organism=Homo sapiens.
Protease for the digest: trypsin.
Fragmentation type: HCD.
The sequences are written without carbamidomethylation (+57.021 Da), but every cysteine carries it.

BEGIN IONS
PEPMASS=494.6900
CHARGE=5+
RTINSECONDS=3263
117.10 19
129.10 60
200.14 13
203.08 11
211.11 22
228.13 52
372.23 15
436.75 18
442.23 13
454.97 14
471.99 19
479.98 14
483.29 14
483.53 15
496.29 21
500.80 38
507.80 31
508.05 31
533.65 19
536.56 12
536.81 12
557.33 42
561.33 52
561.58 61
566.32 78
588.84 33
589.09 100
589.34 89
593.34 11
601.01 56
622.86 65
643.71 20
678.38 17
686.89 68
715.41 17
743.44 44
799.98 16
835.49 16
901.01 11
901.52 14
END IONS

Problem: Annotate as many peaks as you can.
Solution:
y6 2+ 372.23
y7 2+ +E 436.75
y8 2+ +K 500.80
y9 2+ +M 566.32
y10 2+ +I 622.86
y11 2+ +Q 686.89
y12 2+ +L 743.44
y13 2+ +I 799.98
y13 3+ 533.65
y14 2+ +A 835.49
y14 3+ 557.33
y15 2+ +M 901.01
y15 3+ 601.01
y16 3+ +K 643.71
b2 +VQ 228.13
b4 +VD 442.23
y11-NH3 2+ 678.38
b2-NH3 211.11
a2 200.14
MA internal 203.08
y15 2+ isotope 901.52

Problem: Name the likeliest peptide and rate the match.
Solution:
1) VQVDVKMAILQIMKELNKRGR (secure, 99%)

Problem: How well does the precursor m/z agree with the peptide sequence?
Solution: Expected m/z 494.6889; deviation +2.1 ppm.

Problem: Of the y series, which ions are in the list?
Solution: y6, y7, y8, y9, y10, y11, y12, y13, y14, y15 and y16.

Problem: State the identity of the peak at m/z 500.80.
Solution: m/z 500.80 corresponds to y8 2+, i.e. the last 8 residues (KELNKRGR), charge 2+.